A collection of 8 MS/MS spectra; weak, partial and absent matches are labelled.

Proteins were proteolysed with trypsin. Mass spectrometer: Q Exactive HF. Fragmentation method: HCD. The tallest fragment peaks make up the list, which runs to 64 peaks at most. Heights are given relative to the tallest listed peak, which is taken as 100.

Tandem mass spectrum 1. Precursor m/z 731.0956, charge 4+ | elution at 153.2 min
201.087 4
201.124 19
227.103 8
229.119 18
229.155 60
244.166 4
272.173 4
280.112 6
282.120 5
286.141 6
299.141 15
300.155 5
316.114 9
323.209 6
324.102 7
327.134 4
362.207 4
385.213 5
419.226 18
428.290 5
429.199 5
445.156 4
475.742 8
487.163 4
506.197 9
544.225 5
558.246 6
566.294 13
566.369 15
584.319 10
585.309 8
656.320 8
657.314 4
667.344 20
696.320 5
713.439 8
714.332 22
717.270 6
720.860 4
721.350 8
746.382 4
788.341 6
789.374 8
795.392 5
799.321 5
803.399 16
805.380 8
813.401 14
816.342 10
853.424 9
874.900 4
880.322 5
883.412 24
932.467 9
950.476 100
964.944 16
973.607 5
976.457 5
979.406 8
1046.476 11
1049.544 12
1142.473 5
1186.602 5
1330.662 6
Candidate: VEAEDLGVYYC(cam)FQASHVPWTFGGGTK as its M+3 isotope 99%
Elemental formula: C134H188N32O40S; Explained intensity: 52%; Observed mass: 2920.353 Da (M+3 peak); Residues whose order the peaks leave open: V1-E2, Y10-S15, G23-K26
What each peak is:
  201.087 internal EA
  201.124 a_2
  229.119 b_2
  286.141 internal DLG
  299.141 internal YY-CO
  300.155 b_3
  316.114 internal AED
  324.102 internal YC(cam)
  327.134 internal YY
  362.207 y_4
  419.226 y_5
  429.199 b_4
  445.156 internal EAED
  475.742 y_9²⁺
  487.163 internal YYC(cam)
  544.225 b_5
  566.294 y_6
  657.314 b_6
  667.344 y_7
  696.320 b_7-H2O
  714.332 b_7
  795.392 b_8-H2O
  813.401 b_8
  853.424 y_8
  932.467 y_9-H2O
  950.476 y_9
  976.457 b_9
  1049.544 y_10
  1186.602 y_11

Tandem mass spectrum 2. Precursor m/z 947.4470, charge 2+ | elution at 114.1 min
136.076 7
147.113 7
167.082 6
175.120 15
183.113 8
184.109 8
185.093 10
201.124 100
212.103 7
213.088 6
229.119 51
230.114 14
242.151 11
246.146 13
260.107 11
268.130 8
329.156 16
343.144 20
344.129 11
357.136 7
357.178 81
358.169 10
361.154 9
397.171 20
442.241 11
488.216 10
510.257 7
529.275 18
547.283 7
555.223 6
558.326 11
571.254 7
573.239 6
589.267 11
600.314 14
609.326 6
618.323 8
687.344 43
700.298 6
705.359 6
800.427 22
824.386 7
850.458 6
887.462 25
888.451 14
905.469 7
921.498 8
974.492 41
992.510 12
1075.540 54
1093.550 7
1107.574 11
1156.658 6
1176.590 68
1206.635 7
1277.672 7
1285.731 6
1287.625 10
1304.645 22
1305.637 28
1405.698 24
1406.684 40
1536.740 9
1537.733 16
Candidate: DIQMTQ(-nh3)TTSSLSASLGDR 75%
Observed mass: 1892.879 Da
What each peak is:
  175.120 y_1
  185.093 internal TQ(-nh3)-CO
  201.124 a_2
  213.088 internal TQ(-nh3)
  229.119 b_2
  242.151 internal IQ
  260.107 internal QM
  329.156 y_3-H2O
  343.144 internal QMT-H2O
  344.129 internal MTQ(-nh3)
  357.178 b_3
  361.154 internal QMT
  442.241 y_4-H2O
  488.216 b_4
  529.275 y_5-H2O
  547.283 y_5
  571.254 b_5-H2O
  589.267 b_5
  600.314 y_6-H2O
  618.323 y_6
  687.344 y_7-H2O
  700.298 b_6
  705.359 y_7
  800.427 y_8-H2O
  824.386 y_16-H2O²⁺
  887.462 y_9-H2O
  888.451 y_9-NH3
  905.469 y_9
  974.492 y_10-H2O
  992.510 y_10
  1075.540 y_11-H2O
  1093.550 y_11
  1176.590 y_12-H2O
  1287.625 y_13-H2O
  1305.637 y_13
  1406.684 y_14
  1537.733 y_15

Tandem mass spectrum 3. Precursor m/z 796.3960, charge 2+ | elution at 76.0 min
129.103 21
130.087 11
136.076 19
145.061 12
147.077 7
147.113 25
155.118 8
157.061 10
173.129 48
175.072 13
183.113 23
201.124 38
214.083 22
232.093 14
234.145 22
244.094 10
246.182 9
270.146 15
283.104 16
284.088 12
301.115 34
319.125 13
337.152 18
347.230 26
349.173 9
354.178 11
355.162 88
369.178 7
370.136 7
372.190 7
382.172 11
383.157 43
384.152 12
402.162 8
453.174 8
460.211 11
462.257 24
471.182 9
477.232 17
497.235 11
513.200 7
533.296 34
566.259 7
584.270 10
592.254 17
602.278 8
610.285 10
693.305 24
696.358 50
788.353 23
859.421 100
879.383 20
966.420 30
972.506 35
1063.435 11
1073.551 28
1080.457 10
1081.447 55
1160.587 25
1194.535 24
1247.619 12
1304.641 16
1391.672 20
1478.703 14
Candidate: ISSGSSTIYYADTVK 99%
Elemental formula: C70H110N16O26; Explained intensity: 53%; Observed mass: 1590.777 Da; Peptide ends: one end was not made by the enzyme; Residues whose order the peaks leave open: none
What each peak is:
  129.103 y_1-H2O
  130.087 y_1-NH3
  136.076 imm. Y
  145.061 internal SG
  147.077 internal SS-CO
  147.113 y_1
  157.061 internal SS-H2O
  173.129 a_2
  175.072 internal SS
  183.113 b_2-H2O
  201.124 b_2
  214.083 internal SSG-H2O
  232.093 internal SSG
  246.182 y_2
  270.146 b_3-H2O
  319.125 internal SSGS
  347.230 y_3
  462.257 y_4
  513.200 internal YYAD
  533.296 y_5
  602.278 b_7-H2O
  696.358 y_6
  859.421 y_7
  972.506 y_8
  1073.551 y_9
  1160.587 y_10
  1247.619 y_11
  1304.641 y_12
  1391.672 y_13
  1478.703 y_14

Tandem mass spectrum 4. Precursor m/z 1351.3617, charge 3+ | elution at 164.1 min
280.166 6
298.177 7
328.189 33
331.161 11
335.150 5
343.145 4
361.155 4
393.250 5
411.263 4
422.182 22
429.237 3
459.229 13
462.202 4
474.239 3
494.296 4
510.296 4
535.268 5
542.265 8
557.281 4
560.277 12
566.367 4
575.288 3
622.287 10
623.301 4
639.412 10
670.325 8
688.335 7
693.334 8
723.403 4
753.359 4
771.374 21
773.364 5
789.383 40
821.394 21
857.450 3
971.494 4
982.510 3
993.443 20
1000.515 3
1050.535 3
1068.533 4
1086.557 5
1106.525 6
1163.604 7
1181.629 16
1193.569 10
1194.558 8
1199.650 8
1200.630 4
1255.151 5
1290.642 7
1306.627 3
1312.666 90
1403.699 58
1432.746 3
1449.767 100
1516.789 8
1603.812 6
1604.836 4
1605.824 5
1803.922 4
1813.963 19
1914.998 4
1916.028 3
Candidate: LLVLMFWIPASSSDVLM(ox)TQ(deam)TPLSLPVSLGDQASISC(cam)R as its M+2 isotope 50%; alternatively LLVLM(ox)FWIPASSSDVLMTQTPLSLPVSLGDQASISC(cam)R as its M+3 isotope 15%; alternatively LLVLMFWIPASSSDVLM(ox)TQTPLSLPVSLGDQASISC(cam)R as its M+3 isotope 15%
Observed mass: 4051.063 Da (M+2 peak)
What each peak is (first sequence):
  335.150 y_2
  422.182 y_3
  535.268 y_4
  693.334 y_6
  821.394 y_7
  993.443 y_9
  1106.525 y_10
  1193.569 y_11

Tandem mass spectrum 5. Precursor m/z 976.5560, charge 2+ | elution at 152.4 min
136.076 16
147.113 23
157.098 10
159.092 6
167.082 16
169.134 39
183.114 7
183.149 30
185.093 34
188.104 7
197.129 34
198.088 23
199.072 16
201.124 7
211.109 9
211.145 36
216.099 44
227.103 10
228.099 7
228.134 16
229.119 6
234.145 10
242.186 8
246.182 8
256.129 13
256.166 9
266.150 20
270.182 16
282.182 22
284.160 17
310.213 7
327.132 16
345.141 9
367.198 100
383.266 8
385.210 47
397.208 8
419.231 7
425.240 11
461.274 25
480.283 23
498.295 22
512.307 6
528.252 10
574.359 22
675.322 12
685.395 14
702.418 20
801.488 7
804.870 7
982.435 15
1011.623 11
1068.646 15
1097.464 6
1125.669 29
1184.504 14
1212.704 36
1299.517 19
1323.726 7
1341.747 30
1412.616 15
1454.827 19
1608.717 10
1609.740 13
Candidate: EVK(fo)LLESGGPLVQLGGSLK 90%
Elemental formula: C87H150N22O28; Explained intensity: 53%; Observed mass: 1951.097 Da; Residues whose order the peaks leave open: E1-V2, P10-L11, G15-L18
What each peak is:
  147.113 y_1
  183.149 internal PL-CO
  201.124 a_2
  211.109 b_2-H2O
  211.145 internal PL
  228.134 internal VQ
  229.119 b_2
  242.186 y_2-H2O
  256.166 internal VK(fo)
  270.182 internal K(fo)L
  310.213 internal PLV
  367.198 b_3-H2O
  383.266 internal K(fo)LL
  385.210 b_3
  461.274 y_5
  480.283 b_4-H2O
  498.295 b_4
  512.307 internal K(fo)LLE
  574.359 y_6
  685.395 y_7-NH3
  702.418 y_7
  801.488 y_8
  1011.623 y_10
  1068.646 y_11
  1125.669 y_12
  1212.704 y_13
  1323.726 y_14-H2O
  1341.747 y_14
  1454.827 y_15

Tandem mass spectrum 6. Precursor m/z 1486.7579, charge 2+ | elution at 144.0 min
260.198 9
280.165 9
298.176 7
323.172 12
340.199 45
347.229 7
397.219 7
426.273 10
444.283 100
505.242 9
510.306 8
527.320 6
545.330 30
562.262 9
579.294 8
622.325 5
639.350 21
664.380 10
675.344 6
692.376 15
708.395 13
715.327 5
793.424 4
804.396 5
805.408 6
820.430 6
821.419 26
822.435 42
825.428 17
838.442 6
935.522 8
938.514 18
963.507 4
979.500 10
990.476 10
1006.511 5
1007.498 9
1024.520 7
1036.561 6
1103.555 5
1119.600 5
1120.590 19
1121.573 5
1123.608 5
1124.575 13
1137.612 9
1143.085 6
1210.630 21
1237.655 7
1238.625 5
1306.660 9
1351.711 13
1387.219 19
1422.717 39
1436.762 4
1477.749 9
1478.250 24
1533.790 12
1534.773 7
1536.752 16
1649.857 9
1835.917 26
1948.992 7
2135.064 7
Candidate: QAPGK(cam)GLEWIGEINPDSSTINYTPSLK 70%
Observed mass: 2971.501 Da
What each peak is:
  260.198 y_2
  280.165 internal PSL-H2O
  298.176 internal PSL
  340.199 internal PGK(cam)
  347.229 y_3
  397.219 internal PGK(cam)G
  426.273 y_4-H2O
  444.283 y_4
  510.306 internal PGK(cam)GL
  527.320 y_5-H2O
  545.330 y_5
  579.294 b_6-NH3
  639.350 internal PGK(cam)GLE
  692.376 b_7-NH3
  708.395 y_6
  805.408 y_7-NH3
  820.430 b_8-H2O
  821.419 b_8-NH3
  822.435 y_7
  825.428 y_15²⁺
  838.442 b_8
  935.522 y_8
  1006.511 b_9-H2O
  1007.498 b_9-NH3
  1024.520 b_9
  1036.561 y_9
  1119.600 b_10-H2O
  1120.590 b_10-NH3
  1123.608 y_10
  1137.612 b_10
  1210.630 y_11
  1306.660 b_12-NH3
  1387.219 y_25²⁺
  1422.717 y_13
  1436.762 b_13
  1477.749 parent-H2O²⁺
  1478.250 parent-NH3²⁺
  1533.790 b_14-NH3
  1536.752 y_14
  1649.857 y_15
  1835.917 y_17
  1948.992 y_18
  2135.064 y_19

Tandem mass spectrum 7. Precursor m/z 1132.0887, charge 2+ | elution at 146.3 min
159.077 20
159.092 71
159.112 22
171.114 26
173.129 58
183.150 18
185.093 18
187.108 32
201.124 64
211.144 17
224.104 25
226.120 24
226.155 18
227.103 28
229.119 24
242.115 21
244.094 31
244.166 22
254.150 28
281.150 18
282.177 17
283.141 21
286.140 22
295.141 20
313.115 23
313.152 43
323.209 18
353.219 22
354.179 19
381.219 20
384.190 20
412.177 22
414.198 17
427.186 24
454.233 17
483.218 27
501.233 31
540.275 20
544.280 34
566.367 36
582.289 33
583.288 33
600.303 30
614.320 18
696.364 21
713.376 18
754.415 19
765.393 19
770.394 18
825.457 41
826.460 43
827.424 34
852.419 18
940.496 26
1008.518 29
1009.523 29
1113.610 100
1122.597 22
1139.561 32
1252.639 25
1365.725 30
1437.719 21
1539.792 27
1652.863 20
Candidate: AVDQSVLLMRPEAELSAATVY 99%
Elemental formula: C99H163N25O33S; Explained intensity: 30%; Protein match: Alpha-2-macroglobulin (A2M, Q7SIH1); Location: 599-619; Observed mass: 2262.163 Da; Peptide ends: one end was not made by the enzyme; Residues whose order the peaks leave open: A1-V2, M9-R10, P11-E14, S16-T19, V20-Y21
What each peak is:
  171.114 b_2
  281.150 y_2
  286.140 b_3
  414.198 b_4
  427.186 internal PEAE
  483.218 b_5-H2O
  501.233 b_5
  582.289 b_6-H2O
  600.303 b_6
  696.364 b_7-NH3
  713.376 b_7
  770.394 b_14²⁺
  826.460 b_8
  940.496 b_9-NH3
  1113.610 b_10
  1437.719 y_13
  1539.792 b_14
  1652.863 b_15

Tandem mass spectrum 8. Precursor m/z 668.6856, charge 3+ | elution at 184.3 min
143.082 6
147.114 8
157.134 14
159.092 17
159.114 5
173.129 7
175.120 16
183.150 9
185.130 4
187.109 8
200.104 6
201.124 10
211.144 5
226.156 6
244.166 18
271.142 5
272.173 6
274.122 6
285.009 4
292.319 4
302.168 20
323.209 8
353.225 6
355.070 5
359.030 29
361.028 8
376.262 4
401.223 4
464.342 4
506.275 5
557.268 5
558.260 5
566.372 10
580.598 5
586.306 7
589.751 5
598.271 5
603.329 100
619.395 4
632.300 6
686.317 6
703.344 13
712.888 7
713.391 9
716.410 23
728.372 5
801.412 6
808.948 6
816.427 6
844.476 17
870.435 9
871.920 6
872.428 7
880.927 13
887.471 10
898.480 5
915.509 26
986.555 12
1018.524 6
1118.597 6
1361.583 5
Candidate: ALQQ(deam)NFLAMAAQLPMSIR 45%; alternatively ALQ(deam)QNFLAMAAQLPMSIR 35%; alternatively ALQQN(deam)FLAMAAQLPMSIR 15%
The peaks do not settle the modification site.
Protein match: AT-rich interactive domain-containing protein 3A (ARID3A, Q99856); Location: 477-494; Observed mass: 2003.035 Da
What each peak is (first sequence):
  143.082 internal AA
  157.134 a_2
  173.129 internal SI-CO
  175.120 y_1
  183.150 internal LP-CO
  185.130 b_2
  200.104 internal AQ
  201.124 internal SI
  211.144 internal LP
  271.142 internal AAQ
  274.122 internal AMA
  302.168 y_5²⁺
  506.275 y_4
  586.306 y_5-NH3
  603.329 y_5
  686.317 b_6-NH3
  703.344 b_6
  716.410 y_6
  816.427 b_7
  844.476 y_7
  870.435 b_8-NH3
  887.471 b_8
  898.480 y_8-NH3
  915.509 y_8
  986.555 y_9